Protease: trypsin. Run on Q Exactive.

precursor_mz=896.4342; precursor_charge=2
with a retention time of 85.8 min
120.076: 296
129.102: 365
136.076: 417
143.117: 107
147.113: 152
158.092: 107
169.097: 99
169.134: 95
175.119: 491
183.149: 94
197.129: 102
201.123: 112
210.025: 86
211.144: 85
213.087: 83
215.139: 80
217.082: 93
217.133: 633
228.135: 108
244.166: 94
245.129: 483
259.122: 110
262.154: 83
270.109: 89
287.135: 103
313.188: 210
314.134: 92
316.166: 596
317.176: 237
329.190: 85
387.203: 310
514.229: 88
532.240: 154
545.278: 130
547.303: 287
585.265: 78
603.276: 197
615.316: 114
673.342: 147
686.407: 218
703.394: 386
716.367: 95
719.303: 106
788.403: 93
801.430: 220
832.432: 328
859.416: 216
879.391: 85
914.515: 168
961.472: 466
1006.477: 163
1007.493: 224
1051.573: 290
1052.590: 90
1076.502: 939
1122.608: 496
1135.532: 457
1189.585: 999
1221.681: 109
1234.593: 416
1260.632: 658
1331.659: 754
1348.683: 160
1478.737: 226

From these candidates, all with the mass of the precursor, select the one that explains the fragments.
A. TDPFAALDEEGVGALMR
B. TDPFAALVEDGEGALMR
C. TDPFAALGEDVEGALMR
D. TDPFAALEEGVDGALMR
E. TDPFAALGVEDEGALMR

A, TDPFAALDEEGVGALMR.

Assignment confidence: 99%
Labelled peaks: 158.092 = y1-NH3 | 175.119 = y1 | 213.087 = int. DP | 217.082 = b2 | 217.133 = int. PF-CO | 228.135 = int. VGA | 245.129 = int. PF | 314.134 = b3 | 316.166 = int. PFA | 387.203 = int. PFAA | 514.229 = b5-H2O | 532.240 = b5 | 547.303 = y5 | 585.265 = b6-H2O | 603.276 = b6 | 615.316 = int. PFAALD | 703.394 = y7 | 716.367 = b7 | 788.403 = y15^2+ | 832.432 = y8 | 961.472 = y9 | 1076.502 = y10 | 1189.585 = y11 | 1260.632 = y12 | 1331.659 = y13 | 1478.737 = y14